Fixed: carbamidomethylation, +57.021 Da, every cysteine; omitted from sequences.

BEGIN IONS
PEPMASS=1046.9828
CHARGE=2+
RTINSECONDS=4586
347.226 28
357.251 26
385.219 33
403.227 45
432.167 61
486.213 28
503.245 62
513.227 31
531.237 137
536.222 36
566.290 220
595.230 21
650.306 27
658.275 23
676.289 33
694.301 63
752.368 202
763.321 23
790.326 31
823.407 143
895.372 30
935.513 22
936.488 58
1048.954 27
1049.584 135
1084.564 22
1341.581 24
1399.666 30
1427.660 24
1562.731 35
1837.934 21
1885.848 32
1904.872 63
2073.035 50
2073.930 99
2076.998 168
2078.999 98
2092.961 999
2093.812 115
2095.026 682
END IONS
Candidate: TSQDVYNSDFLAWYQQK (confidence 0.99)
Chemical formula: C95H133N23O31 | Precursor mass error: -1.3 ppm | Explained intensity: 57% | Cleavages seen: 10 of 16 | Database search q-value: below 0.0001 | Protein: Ig-like domain-containing protein (A0A8D0A715) | Residues: 58-74 | Observed mass: 2091.951 Da | Residues the ladder does not order: T1-S2, Q3-D4, N7-S8, D9-F10, Q15-K17
Interpreted peaks: 2092.961 [p], 566.290 [y4], 752.368 [y5], 823.407 [y6], 531.237 [b5], 694.301 [b6], 1904.872 [y15], 503.245 [a5], 432.167 [b4], 936.488 [y7], 403.227 [y3], 1562.731 [y12], 385.219 [y3-H2O], 676.289 [b6-H2O], 513.227 [b5-H2O], 790.326 [b7-H2O], 895.372 [b8], 1399.666 [y11], 1341.581 [b12]

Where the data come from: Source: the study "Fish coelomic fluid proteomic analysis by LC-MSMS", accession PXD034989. Peptides were produced with trypsin as the protease. Data acquired on timsTOF Pro.